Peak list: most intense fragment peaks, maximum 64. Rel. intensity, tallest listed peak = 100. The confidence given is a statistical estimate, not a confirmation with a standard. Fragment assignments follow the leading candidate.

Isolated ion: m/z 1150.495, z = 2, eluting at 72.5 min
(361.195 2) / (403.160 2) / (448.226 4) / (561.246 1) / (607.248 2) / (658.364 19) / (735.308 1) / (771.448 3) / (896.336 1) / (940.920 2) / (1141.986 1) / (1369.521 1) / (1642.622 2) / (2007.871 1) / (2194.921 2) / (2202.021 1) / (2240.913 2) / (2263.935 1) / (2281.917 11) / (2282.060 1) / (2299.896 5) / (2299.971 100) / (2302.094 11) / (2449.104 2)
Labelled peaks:
361.195	y2
448.226	y3
658.364	y5
771.448	y6
2007.871	y16
607.248	b4
735.308	b5
1642.622	b13
403.160	b3-H2O
1141.986	parent-NH3 2+
2299.971	parent
Candidates:
1. EYQWQC(cam)GDSSQC(cam)IPLSWR	90%
Formula: C99H142N28O32S2
Theoretical neutral mass: 2298.9786 Da
Share of listed intensity explained: 77%
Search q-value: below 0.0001
Source protein: Low-density lipoprotein receptor-related protein 2-like (LOC116048902, A0A8C9XQ48)
Measured neutral mass: 2298.975 Da

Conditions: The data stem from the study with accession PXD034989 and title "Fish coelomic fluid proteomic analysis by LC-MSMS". Peptides were produced with trypsin as the protease. Which instrument? timsTOF Pro.